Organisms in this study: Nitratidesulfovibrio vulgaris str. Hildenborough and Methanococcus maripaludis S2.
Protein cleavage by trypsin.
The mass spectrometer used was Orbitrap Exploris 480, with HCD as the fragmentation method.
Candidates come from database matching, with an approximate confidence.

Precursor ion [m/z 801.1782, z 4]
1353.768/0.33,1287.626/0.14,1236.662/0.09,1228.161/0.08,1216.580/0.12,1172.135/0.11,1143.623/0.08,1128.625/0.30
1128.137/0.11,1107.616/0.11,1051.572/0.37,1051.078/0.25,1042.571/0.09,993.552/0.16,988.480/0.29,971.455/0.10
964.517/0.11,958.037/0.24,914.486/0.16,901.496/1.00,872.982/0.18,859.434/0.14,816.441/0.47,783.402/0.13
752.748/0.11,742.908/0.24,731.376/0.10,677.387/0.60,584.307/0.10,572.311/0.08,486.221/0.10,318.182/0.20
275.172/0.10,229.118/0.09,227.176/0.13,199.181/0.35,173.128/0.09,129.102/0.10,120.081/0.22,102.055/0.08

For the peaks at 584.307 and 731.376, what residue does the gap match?
Delta = 147.069; match: phenylalanine (F) (residue mass 147.068).

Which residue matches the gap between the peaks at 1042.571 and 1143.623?
A residue mass of 101.048, that of threonine (T), matches the observed gap of 101.052.

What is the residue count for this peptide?
The peptide has 28 residues.

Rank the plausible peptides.
LIGNDAFQEIDALGIFMPITKHNFQIQK
Confidence in the match: 99%

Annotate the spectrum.
901.496 is y15++ | 677.387 is y11++ | 816.441 is y13++ | 1051.572 is y18++ iso1 | 199.181 is a2 | 1353.768 is y11 | 988.480 is b9 | 1051.078 is y18++ | 958.037 is y16++ | 742.908 is y12++ | 120.081 is imm. F | 318.182 is internal GIF | 872.982 is y14++ | 993.552 is y17++ | 914.486 is y7 | 859.434 is b8 | 1287.626 is b12 | 227.176 is b2 | 1216.580 is b11 | 1107.616 is y19++ | 1172.135 is y20++ | 275.172 is y2 | 129.102 is y1-H2O | 584.307 is b6 | 971.455 is b9-NH3 | 731.376 is b7 | 486.221 is internal QEID | 229.118 is internal ID | 1042.571 is y8 | 1143.623 is y9 | 102.055 is imm. E